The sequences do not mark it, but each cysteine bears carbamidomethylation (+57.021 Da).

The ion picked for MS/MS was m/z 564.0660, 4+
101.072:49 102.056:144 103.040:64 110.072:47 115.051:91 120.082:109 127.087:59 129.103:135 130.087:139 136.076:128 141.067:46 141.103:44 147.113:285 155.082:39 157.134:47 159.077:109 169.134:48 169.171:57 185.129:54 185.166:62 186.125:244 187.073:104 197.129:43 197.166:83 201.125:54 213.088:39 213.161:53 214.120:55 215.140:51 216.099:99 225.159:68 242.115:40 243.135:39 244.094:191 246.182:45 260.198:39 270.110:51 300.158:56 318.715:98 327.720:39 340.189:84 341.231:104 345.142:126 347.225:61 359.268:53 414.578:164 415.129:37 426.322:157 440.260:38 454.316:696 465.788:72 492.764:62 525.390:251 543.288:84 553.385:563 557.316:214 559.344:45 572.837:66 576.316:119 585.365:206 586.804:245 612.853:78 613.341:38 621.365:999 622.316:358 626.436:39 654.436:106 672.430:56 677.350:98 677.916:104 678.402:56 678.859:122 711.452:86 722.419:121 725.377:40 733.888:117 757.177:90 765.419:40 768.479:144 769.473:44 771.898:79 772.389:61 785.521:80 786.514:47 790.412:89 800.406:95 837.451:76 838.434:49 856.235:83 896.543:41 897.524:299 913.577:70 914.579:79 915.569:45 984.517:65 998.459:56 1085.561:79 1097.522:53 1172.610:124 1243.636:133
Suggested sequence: RLALVTGGEIASTFDHPELVK
Reliability: very high
Formula: C101H165N27O31
Mass error: +8.2 ppm
Intensity explained: 61%
Species: Homo sapiens
Order not fixed by the main ion series: R1-A3, P17-E18
Identified fragments: b4 454.316, b5 553.385, y11²⁺ 622.316, b9 897.524, y1 147.113, a5 525.390, y10²⁺ 586.804, y5 585.365, internal GGE 244.094, a4 426.322, immonium E 102.056, b8 768.479, y1-NH3 130.087, y1-H2O 129.103, y11 1243.636, internal TGGE 345.142, y10 1172.610, y12²⁺ 678.859, y6 722.419, immonium F 120.082, internal TG 159.077, b6 654.436, internal GE 187.073, b3 341.231, internal TGG 216.099, b6-H2O²⁺ 318.715, y15²⁺ 800.406, internal GG 115.051, b7 711.452, internal PEL 340.189, y9²⁺ 543.288, y9 1085.561, y14²⁺ 771.898, y7 837.451, y8 984.517, internal LV-CO 185.166, y8²⁺ 492.764, b7-H2O²⁺ 347.225, b2-NH3²⁺ 127.087, internal GEI 300.158, internal VT 201.125, internal LA 185.129, y3 359.268, internal LV 213.161, internal EI-CO 215.140, immonium H 110.072, internal LA-CO 157.134, internal TG-H2O 141.067, y2 246.182, b6²⁺ 327.720, internal EI 243.135, a6 626.436, b9-H2O²⁺ 440.260

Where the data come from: Species of origin: Homo sapiens. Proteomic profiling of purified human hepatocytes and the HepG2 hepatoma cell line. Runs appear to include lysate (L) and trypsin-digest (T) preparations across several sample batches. Sample details: method: Q Exactive, LC-MS/MS. Fragmentation was done with HCD.